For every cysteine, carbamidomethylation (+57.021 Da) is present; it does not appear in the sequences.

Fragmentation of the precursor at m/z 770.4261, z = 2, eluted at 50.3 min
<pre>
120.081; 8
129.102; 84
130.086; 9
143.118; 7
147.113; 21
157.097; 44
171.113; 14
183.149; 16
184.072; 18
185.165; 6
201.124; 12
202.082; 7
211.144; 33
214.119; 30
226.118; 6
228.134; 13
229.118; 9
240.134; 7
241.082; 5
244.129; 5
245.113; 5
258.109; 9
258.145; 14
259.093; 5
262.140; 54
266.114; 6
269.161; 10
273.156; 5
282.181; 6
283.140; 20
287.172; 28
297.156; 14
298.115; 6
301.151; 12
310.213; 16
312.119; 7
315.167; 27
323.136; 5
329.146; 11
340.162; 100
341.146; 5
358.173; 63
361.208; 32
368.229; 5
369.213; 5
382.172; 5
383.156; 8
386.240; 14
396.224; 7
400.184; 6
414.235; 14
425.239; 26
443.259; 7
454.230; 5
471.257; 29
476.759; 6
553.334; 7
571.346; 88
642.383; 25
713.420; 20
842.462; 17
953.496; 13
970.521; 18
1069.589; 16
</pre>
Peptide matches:
  [+43.0058]-IGSGLVQEAAPLVDK - 90%
Calculated mass: 1538.8304 Da; Cleavages seen: 13 of 14; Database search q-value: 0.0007; Order not fixed by the main ion series: P11-L12
Fragment annotation:
340.162 b4-H2O
571.346 y5
129.102 a1
358.173 b4
262.140 y2
157.097 b1
211.144 internal PL
361.208 y3
214.119 b2
471.257 b5
315.167 internal GSGL
425.239 internal PLVD
642.383 y6
147.113 y1
283.140 b3-H2O
713.420 y7
970.521 y9
184.072 internal GSG-H2O
842.462 y8
310.213 internal PLV
183.149 internal PL-CO
1069.589 y10
171.113 internal GL
258.145 internal SGL
953.496 y9-NH3
228.134 internal VQ
301.151 b3
329.146 internal QEA
258.109 internal QE
130.086 y1-NH3
443.259 a5
553.334 y5-H2O
240.134 internal AAP
143.118 internal GL-CO
202.082 internal GSG
282.181 internal APL
400.184 internal QEAA
476.759 y9-H2O++
273.156 a3
244.129 y2-H2O
245.113 y2-NH3

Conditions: For digestion, trypsin was used. Mass spectrometer Q Exactive, fragmentation HCD.